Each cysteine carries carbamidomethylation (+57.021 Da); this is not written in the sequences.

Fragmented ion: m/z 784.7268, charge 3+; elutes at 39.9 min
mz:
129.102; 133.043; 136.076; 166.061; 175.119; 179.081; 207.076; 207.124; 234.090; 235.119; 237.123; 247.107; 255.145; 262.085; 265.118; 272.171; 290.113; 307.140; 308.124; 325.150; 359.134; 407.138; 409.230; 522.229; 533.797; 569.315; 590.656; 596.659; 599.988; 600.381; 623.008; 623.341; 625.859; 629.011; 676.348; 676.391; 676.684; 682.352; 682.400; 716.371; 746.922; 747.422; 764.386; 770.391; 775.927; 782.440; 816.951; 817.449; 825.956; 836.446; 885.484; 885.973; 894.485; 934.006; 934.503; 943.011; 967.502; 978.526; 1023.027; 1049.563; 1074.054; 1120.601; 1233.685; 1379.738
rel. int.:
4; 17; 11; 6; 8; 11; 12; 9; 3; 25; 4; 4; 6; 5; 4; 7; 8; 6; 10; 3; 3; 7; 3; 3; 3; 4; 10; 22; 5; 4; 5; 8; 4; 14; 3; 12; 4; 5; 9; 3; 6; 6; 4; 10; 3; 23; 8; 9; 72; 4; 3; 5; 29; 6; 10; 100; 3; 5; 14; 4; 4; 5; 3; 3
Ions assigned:
175.119	y1 +R
272.171	y2 +P
409.230	y3 +H
676.391	y6 +PAV
533.797	y9^2 +AYR
569.315	y10^2 +A
625.859	y11^2 +L
682.400	y12^2 +I
746.922	y13^2 +E
782.440	y14^2 +A
825.956	y15^2 +S
894.485	y16^2 +H
943.011	y17^2 +P
629.011	y17^3
1023.027	y18^2 +C
682.352	y18^3
207.076	b1 +[Carbamyl]-Y
308.124	b2 +T
255.145	y2-17
978.526	y8-17
1049.563	y9-17
1120.601	y10-17
1233.685	y11-17
816.951	y15-18^2
817.449	y15-17^2
885.484	y16-18^2
885.973	y16-17^2
934.006	y17-18^2
934.503	y17-17^2
290.113	b2-18
179.081	a1
207.124	PH-28 internal
234.090	TC-28 internal
235.119	PH internal
262.085	TC internal
522.229	PHSAE internal
133.043	Imm-C(cam)
136.076	Imm-Y
747.422	y13^2 13C
Top candidate: [Carbamyl]-YTCPHSAEILAAYRPAVHPR (0.99)
Formula: C104H158N32O29S
Calculated monoisotopic mass: 2351.1593 Da
Precursor error: -0.3 ppm
Protein: Chloride intracellular channel protein 3 (CLIC3, O95833)
Neutral mass: 2351.159 Da

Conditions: The analysed material came from Homo sapiens. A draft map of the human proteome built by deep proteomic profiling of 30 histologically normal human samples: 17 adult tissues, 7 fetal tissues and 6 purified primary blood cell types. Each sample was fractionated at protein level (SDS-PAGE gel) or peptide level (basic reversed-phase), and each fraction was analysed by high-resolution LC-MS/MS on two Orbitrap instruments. Proteins were digested with trypsin. Fragmented using HCD.